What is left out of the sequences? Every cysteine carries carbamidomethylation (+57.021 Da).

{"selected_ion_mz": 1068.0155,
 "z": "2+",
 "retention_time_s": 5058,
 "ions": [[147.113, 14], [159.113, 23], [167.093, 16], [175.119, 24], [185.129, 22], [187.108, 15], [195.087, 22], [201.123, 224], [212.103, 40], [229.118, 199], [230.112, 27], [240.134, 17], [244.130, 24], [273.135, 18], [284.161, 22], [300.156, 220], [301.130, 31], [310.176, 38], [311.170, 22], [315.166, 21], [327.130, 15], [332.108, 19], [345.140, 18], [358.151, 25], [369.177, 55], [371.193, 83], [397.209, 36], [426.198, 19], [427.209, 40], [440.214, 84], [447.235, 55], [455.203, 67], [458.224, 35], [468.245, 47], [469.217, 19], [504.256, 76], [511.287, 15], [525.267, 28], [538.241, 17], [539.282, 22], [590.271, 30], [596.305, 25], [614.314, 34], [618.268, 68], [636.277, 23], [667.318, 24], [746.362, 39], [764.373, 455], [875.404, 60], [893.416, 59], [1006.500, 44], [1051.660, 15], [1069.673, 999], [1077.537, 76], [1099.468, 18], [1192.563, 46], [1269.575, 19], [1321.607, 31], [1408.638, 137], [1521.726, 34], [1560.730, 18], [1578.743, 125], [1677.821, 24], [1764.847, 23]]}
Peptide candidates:
1. DIAASVGISEDALEPYGHYK, 0.99
PTMs: none
Calculated monoisotopic mass: 2134.0219 Da
Precursor error: -2.5 ppm
Bond coverage: 18 of 19
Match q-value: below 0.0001
Protein: Formate--tetrahydrofolate ligase (fhs, Q99TD2)
Residues: 20-39
Organism: Staphylococcus aureus
Measured neutral mass: 2134.016 Da
Residues the ladder does not order: D1-I2
Matched peaks: {"y1": 147.11, "y2": 310.18, "y3": 447.24, "y4": 504.26, "y5": 667.32, "y6": 764.37, "y7": 893.42, "y8": 1006.50, "y9": 1077.54, "y10": 1192.56, "y11": 1321.61, "y12": 1408.64, "y13": 1521.73, "y14": 1578.74, "y15": 1677.82, "y16": 1764.85, "b2": 229.12, "b3": 300.16, "b4": 371.19, "b5": 458.22, "b7": 614.31, "y7-18": 875.40, "y14-18": 1560.73, "b5-18": 440.21, "b6-18": 539.28, "b7-18": 596.31, "a2": 201.12, "internal SV-28": 159.11, "internal GH-28": 167.09, "internal IA": 185.13, "internal SV": 187.11, "internal GH": 195.09, "internal AAS-18": 212.10, "internal AAS": 230.11, "internal SVG": 244.13, "internal HY-28": 273.14, "internal HY": 301.13, "internal ASVG": 315.17, "internal SED": 332.11, "internal YGH": 358.15, "internal PYGH": 455.20, "internal PYGHY": 618.27}

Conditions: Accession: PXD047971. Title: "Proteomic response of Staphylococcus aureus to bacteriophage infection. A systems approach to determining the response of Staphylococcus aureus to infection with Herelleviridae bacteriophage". Source organism: Staphylococcus aureus. Sample conditions: strain: SA191REV (sequence type 239); material: cells; medium: LB. Enzyme used for proteolysis: trypsin. Note that the instrument was Q Exactive HF.